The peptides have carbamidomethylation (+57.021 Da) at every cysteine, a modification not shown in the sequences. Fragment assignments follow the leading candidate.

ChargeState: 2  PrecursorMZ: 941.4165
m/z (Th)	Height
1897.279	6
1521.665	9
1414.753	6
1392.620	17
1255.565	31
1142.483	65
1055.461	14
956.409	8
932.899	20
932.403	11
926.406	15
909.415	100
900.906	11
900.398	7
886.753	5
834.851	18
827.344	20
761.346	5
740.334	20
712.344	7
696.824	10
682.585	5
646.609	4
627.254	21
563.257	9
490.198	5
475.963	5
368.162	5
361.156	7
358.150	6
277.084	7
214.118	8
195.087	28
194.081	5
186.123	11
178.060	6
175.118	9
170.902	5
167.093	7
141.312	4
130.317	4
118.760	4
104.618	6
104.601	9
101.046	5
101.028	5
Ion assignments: 909.415 -> precursor-CH4SO^2; 1142.483 -> y9; 1255.565 -> y10; 627.254 -> b5; 932.899 -> precursor-NH3^2; 740.334 -> b6; 827.344 -> y6; 834.851 -> y13^2; 1392.620 -> y11; 926.406 -> y7; 1055.461 -> y8; 932.403 -> precursor-H2O^2; 186.123 -> a2; 696.824 -> y11^2; 1521.665 -> y12; 563.257 -> y4-NH3; 175.118 -> y1; 956.409 -> b8; 214.118 -> b2; 712.344 -> a6; 277.084 -> internal M(+15.99)E; 361.156 -> b3; 761.346 -> y12^2; 490.198 -> b4
Sequence: NVM(+15.99)EHISEVSCQNYR
Confidence: 99%
Modifications: oxidation on M3 | Elemental formula: C76H120N24O28S2 | Calculated monoisotopic mass: 1880.8145 Da | Precursor mass error: +2.1 ppm | Residues whose order the peaks leave open: N1-V2, S10-Y14

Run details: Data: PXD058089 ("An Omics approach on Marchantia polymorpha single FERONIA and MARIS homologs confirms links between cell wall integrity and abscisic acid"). Taxon: Marchantia polymorpha. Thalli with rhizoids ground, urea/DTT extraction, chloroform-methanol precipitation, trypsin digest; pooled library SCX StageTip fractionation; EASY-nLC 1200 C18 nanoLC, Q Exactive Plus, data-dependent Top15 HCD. Recorded for this sample: run type: fraction series; material: thallus with rhizoids; pooled conditions: Tak-1, Tak-2, Mpfer-1, Mpmri-1; extract: strong cation exchange fractionation; fraction: SCX fraction 8. Digestion enzyme: trypsin. Fragmentation was carried out by HCD, with Q Exactive Plus as the instrument.